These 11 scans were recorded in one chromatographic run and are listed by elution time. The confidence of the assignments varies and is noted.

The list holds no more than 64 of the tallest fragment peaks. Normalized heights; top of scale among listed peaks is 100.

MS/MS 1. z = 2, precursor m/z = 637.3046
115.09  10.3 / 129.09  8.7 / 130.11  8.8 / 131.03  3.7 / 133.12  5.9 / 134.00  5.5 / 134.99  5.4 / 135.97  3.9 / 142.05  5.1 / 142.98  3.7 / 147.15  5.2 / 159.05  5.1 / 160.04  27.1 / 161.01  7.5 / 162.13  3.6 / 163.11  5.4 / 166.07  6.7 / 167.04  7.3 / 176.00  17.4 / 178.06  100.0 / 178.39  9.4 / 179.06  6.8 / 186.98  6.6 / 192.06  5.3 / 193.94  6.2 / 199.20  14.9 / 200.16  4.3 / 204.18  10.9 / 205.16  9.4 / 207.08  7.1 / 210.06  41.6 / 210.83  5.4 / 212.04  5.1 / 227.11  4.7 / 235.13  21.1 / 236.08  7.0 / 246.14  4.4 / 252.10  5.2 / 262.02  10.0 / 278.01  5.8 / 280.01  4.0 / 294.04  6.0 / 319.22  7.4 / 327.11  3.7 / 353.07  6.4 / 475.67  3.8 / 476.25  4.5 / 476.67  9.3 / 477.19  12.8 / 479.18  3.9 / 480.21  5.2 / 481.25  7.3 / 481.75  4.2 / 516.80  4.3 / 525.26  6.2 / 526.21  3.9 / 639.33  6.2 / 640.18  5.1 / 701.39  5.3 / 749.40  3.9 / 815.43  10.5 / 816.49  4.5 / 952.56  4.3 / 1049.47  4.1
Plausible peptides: {"NETNIPKTGDNA": "tentative, 50%", "LIPHNGYC(cam)DGK": "speculative, 20%"}
The evidence is split between these peptides.
Peaks accounted for (top candidate):
ion	m/z
y2	204.18
b2-NH3	227.11
y3	319.22
b3-H2O	327.11
y5	477.19
y8	815.43
y8 13C	816.49

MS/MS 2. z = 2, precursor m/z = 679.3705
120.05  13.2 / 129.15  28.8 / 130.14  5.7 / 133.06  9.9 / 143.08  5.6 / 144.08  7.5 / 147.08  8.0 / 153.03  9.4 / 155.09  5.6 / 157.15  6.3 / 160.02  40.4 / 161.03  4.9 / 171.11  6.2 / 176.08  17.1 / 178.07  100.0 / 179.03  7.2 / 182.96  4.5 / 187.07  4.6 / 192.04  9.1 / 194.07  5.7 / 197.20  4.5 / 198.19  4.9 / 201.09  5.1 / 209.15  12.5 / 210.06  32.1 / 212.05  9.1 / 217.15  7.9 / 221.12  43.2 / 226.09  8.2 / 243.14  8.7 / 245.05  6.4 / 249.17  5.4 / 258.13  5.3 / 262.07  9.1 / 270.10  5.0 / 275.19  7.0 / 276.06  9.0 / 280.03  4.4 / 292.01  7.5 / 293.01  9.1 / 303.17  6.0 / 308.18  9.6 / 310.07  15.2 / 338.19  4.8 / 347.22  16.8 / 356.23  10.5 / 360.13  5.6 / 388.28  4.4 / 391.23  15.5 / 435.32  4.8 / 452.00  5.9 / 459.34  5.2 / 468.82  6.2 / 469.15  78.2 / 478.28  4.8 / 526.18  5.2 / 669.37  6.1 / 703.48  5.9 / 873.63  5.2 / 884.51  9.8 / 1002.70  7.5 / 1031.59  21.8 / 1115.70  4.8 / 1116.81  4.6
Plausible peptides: {"NKLEGLEDALQK": "good, 85%"}
Mods: none
Formula: C58H100N16O21
Bond coverage: 8 of 11
Peaks accounted for:
ion	m/z
y1-H2O	129.15
y1	147.08
b2-NH3	226.09
b2	243.14
y2-NH3	258.13
y2	275.19
b3-H2O	338.19
b3	356.23
y3	388.28
y4	459.34
y6	703.48
y8	873.63
y9	1002.70
y10	1115.70

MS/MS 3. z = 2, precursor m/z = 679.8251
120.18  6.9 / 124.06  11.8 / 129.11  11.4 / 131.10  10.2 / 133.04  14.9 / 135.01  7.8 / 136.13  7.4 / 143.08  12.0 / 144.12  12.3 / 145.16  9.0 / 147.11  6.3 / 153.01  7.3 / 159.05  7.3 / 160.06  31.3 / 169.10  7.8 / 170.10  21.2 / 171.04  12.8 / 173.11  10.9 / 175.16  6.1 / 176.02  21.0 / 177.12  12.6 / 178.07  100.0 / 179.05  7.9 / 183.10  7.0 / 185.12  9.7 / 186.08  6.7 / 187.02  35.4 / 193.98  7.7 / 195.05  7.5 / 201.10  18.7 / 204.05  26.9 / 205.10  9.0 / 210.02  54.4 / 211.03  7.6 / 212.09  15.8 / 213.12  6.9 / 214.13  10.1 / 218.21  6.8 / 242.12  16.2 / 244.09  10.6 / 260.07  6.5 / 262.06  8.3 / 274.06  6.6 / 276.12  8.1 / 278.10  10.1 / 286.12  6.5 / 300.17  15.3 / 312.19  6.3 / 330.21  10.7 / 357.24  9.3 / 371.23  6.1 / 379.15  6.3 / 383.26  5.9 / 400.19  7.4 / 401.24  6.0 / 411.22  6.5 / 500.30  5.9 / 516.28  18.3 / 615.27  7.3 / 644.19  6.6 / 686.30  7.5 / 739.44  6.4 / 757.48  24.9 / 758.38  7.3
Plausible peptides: {"LQDAEEAVEAVNA": "fair, 80%"}
Peaks accounted for:
ion	m/z
y2-NH3	187.02
y2	204.05
a2	214.13
b2	242.12
y3-NH3	286.12
b3	357.24
a4	400.19
b4-NH3	411.22
b6	686.30
b7-H2O	739.44
b7	757.48
b7 13C	758.38

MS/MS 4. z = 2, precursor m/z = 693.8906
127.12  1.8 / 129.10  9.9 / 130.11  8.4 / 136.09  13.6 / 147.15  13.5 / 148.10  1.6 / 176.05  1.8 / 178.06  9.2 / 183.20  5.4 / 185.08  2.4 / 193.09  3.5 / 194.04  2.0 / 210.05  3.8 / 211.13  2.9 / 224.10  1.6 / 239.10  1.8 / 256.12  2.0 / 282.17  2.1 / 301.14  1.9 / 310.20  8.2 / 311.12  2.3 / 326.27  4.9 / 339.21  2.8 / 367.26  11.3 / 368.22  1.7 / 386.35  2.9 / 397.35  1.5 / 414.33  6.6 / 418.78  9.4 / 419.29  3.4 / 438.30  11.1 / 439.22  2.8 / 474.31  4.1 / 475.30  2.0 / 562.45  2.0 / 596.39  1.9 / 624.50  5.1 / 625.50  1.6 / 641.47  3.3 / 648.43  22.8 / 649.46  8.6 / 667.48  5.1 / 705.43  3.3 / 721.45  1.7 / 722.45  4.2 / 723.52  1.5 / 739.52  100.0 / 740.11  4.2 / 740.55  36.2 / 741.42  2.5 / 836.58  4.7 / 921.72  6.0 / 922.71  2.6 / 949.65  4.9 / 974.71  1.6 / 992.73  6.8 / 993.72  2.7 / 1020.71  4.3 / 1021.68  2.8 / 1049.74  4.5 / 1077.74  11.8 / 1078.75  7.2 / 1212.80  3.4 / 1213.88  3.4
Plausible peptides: {"(cam)-RSRPGQPLHGPK": "speculative, 35%"}
Peaks accounted for:
ion	m/z
y1-H2O	129.10
y1	147.15
b7++	418.78
y4	438.30
y4 13C	439.22
y6	648.43
y6 13C	649.46
b6-H2O	721.45
b6-NH3	722.45
b6-NH3 13C	723.52
b6	739.52
b7	836.58
b8	949.65
a11	1212.80

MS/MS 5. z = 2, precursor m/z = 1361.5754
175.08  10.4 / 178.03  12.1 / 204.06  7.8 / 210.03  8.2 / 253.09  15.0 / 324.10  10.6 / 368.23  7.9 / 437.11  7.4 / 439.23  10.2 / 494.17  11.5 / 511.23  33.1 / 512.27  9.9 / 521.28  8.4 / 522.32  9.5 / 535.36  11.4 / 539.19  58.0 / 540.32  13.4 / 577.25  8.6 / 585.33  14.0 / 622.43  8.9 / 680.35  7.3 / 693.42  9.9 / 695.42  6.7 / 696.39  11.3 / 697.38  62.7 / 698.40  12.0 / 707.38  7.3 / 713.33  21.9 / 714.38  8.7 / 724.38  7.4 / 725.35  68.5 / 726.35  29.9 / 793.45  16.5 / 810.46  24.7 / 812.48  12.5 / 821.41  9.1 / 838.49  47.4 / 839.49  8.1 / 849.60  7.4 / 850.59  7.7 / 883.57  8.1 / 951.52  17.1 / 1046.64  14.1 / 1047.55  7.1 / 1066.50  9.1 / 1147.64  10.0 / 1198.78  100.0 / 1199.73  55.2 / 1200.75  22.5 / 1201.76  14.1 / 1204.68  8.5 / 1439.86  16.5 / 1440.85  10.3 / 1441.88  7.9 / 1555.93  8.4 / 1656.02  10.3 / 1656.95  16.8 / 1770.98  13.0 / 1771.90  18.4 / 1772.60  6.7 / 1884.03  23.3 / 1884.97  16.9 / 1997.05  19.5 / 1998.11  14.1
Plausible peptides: {"GNDDHWIIDTDYETYAVQYSC(cam)R as its M+1 isotope": "fair, 75%"}
Peaks accounted for:
ion	m/z
y1	175.08
a5	511.23
b5-H2O	521.28
b5-NH3	522.32
b5	539.19
b5 13C	540.32
y4	585.33
y5-H2O	695.42
y5-NH3	696.39
a6	697.38
b6-H2O	707.38
y5	713.33
y5 13C	714.38
b6	725.35
b6 13C	726.35
a7	810.46
y6	812.48
b7-NH3	821.41
b7	838.49
b7 13C	839.49
y7	883.57
b8	951.52
y8	1046.64
y8 13C	1047.55
b9	1066.50
y9	1147.64
y11	1439.86
y11 13C	1440.85
y13	1656.02
y14	1770.98
y15	1884.03
y15 13C	1884.97
y16	1997.05
y16 13C	1998.11

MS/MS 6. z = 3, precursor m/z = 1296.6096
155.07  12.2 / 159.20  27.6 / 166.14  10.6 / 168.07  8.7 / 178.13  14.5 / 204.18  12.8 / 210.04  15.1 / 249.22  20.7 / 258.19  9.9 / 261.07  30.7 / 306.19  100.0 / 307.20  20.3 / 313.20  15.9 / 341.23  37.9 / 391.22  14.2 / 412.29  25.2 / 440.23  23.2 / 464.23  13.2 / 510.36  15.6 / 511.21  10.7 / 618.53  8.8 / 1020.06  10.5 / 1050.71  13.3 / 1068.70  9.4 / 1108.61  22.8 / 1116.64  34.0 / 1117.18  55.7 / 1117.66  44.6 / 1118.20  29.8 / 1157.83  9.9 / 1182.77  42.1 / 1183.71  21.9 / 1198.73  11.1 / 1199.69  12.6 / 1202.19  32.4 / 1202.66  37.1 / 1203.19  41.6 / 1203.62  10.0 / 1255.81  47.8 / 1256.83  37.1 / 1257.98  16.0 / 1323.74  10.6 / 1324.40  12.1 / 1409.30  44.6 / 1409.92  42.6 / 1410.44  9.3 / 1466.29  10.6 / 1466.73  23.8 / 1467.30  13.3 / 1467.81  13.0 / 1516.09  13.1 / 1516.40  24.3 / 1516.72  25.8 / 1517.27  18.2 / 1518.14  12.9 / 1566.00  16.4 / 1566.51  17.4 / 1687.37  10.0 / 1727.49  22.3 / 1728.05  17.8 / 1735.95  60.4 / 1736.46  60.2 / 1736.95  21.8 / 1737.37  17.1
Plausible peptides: {"AAYIPGWVVDGNIEGNPPRPENDEDTQTNVESFTR": "tentative, 55%"}
Peaks accounted for:
ion	m/z
immonium W	159.20
y2-H2O	258.19
b3	306.19
a4	391.22
y4	510.36
y19++	1116.64
b21++	1117.18
y10	1182.77
y10 13C	1183.71
y21++	1202.19
y26++	1466.29
y27++	1516.09

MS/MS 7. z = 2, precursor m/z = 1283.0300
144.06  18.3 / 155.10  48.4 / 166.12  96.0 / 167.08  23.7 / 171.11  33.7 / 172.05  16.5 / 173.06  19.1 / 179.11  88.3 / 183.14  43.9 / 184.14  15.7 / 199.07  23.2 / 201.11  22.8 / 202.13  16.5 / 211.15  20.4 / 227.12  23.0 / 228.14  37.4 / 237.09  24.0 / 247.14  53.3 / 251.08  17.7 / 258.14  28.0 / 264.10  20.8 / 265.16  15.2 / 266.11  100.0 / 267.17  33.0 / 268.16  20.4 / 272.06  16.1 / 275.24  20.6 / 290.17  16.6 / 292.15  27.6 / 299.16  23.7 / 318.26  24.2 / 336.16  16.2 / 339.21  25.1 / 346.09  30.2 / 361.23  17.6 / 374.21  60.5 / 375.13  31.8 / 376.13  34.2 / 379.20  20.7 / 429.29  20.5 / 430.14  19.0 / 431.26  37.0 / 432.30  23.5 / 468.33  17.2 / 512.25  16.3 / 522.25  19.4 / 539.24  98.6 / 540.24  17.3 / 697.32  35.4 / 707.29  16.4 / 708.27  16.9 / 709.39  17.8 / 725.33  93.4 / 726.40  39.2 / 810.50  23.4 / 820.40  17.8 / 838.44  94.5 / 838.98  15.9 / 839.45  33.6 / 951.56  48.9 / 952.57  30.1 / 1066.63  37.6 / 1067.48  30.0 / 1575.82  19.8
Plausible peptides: {"GNDDHWIIDTDYETYAVQYSC(cam)": "good, 90%"}
Mods: carbamidomethylation on C21
Formula: C112H153N27O41S
Bond coverage: 8 of 20
Peaks accounted for:
ion	m/z
a2	144.06
b2-NH3	155.10
y1	179.11
y2	266.11
a4	374.21
y3	429.29
b5-NH3	522.25
b5	539.24
a6	697.32
b6-H2O	707.29
b6-NH3	708.27
y6-H2O	709.39
b6	725.33
b6 13C	726.40
a7	810.50
b7-H2O	820.40
b7	838.44
b8	951.56
b8 13C	952.57
b9	1066.63
b9 13C	1067.48

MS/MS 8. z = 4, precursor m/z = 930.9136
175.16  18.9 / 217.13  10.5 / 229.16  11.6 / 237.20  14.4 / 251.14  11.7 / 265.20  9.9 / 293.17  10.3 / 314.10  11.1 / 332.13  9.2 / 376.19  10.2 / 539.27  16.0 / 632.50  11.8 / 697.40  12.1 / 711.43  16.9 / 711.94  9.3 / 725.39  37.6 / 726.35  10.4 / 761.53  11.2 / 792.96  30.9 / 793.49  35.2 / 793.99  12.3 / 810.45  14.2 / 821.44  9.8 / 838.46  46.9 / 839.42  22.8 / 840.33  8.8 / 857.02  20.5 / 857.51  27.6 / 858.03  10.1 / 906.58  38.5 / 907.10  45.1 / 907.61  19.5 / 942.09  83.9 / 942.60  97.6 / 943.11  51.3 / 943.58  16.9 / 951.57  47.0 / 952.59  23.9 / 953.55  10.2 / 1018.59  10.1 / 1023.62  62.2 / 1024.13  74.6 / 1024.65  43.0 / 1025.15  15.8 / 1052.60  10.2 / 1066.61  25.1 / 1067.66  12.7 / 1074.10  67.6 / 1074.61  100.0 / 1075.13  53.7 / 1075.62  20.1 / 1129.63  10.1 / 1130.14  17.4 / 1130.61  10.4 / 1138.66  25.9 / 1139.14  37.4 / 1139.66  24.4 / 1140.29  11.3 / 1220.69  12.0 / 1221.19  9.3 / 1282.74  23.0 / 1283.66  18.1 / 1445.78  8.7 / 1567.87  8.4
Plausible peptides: no reliable match

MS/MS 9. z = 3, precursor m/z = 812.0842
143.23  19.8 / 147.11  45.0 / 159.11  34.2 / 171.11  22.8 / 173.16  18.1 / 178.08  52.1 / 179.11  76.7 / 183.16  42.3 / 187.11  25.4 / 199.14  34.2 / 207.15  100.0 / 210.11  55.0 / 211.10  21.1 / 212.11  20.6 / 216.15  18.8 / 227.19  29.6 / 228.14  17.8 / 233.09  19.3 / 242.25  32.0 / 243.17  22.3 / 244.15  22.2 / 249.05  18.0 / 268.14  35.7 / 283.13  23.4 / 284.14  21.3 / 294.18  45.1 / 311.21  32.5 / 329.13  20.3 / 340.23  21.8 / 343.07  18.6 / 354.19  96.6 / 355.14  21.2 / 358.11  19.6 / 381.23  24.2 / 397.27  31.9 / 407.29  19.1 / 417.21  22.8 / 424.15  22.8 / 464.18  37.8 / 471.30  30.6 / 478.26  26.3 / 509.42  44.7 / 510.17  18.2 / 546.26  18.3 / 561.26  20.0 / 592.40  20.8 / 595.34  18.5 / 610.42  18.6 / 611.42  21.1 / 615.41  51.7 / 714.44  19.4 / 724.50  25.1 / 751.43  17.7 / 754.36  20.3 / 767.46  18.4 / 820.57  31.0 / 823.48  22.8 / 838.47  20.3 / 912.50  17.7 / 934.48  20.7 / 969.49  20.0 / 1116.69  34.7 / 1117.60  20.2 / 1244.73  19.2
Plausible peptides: no confident match

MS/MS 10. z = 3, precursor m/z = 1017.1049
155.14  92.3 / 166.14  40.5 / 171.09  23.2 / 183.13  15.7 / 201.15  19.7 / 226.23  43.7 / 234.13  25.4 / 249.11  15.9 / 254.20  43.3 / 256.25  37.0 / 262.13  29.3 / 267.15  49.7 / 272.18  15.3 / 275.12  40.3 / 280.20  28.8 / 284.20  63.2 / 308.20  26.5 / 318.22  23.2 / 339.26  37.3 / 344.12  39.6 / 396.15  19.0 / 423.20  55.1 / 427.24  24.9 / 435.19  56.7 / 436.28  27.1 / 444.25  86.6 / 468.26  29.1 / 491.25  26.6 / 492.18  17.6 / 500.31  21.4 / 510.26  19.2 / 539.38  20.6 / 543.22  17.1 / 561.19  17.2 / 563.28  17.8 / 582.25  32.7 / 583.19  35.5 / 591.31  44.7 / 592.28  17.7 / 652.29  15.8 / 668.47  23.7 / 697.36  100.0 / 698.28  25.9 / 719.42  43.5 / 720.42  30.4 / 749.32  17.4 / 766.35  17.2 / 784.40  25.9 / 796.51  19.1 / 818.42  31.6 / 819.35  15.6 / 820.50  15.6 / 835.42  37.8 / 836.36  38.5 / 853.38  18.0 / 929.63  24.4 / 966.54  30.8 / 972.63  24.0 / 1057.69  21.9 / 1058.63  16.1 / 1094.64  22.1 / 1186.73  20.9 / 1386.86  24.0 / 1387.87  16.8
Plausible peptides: {"(cam)-GC(cam)C(cam)FDSSIPGVPWC(cam)FKPLQEAEC(cam)TF": "tentative, 40%"}
Peaks accounted for:
ion	m/z
y1	166.14
y2-H2O	249.11
y2	267.15
b2	275.12
y3	427.24
b3	435.19
b4	582.25
b5	697.36
b5 13C	698.28
b6-H2O	766.35
b6	784.40
b7-H2O	853.38
y9	1094.64

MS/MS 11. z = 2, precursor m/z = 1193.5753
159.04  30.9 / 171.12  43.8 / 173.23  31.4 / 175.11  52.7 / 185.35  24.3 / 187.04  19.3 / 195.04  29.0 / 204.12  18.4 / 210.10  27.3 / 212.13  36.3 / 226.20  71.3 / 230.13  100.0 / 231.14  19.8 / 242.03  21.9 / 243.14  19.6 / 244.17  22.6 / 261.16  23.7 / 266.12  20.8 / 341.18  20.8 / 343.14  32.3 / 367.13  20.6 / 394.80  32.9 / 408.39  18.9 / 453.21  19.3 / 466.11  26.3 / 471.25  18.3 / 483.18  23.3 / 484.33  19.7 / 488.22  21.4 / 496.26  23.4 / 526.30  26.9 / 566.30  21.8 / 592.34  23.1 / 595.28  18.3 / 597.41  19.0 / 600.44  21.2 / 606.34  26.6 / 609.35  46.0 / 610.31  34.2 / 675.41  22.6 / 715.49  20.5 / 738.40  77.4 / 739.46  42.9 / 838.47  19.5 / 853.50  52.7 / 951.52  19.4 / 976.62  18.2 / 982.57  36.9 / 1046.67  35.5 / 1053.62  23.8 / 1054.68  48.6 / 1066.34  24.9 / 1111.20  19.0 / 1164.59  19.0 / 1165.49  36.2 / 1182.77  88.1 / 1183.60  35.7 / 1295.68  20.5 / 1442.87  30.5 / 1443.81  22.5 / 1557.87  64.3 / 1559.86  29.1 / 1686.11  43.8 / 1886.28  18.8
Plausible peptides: {"TQIGTSIQDFIEAEDELSSFR": "firm, 99%"}
Mods: none
Formula: C103H160N26O39
Bond coverage: 14 of 20
Peaks accounted for:
ion	m/z
y1	175.11
b2-H2O	212.13
b2	230.13
b3	343.14
b5-H2O	483.18
y4	496.26
y5	609.35
y6	738.40
y6 13C	739.46
y7	853.50
y8	982.57
y9	1053.62
y10-H2O	1164.59
y10	1182.77
y10 13C	1183.60
y11	1295.68
y12	1442.87
y12 13C	1443.81
y13	1557.87
y14	1686.11

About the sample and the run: Digestion of the proteins employed trypsin. Fragmentation type: HCD. Expect fragment mass errors of up to 0.5 m/z.